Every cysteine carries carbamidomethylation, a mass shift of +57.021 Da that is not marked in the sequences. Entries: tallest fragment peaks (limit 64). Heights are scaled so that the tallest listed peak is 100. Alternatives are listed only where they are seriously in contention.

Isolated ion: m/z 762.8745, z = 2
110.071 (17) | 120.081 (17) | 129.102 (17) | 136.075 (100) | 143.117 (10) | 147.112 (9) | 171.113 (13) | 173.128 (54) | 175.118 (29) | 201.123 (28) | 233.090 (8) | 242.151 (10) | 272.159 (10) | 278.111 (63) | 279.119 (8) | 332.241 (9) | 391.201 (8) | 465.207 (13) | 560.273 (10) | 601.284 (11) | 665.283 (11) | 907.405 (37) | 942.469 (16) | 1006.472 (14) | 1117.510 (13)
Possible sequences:
- YNLQVLEAEGNM(ox)K - confident
Chemical formula: C65H105N17O23S; Monoisotopic mass: 1523.7290 Da; Precursor mass error: +3.6 ppm; Source protein: FAD synthase (Flad1, Q8R123); Location: 361-373; Protein's organism: Mus musculus; Precursor neutral mass: 1523.734 Da; Residues whose order the peaks leave open: Y1-N2, L6-E7, A8-E9, G10-M12
Assigned peaks:
147.112,y1
465.207,y4
665.283,y6
907.405,y8
1006.472,y9
278.111,b2
391.201,b3
129.102,y1-H2O
1117.510,y10-NH3
601.284,b5-NH3
136.075,imm Y

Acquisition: Material from Mus musculus was analysed. Enzyme: trypsin. Instrument: Q Exactive; fragmentation: HCD.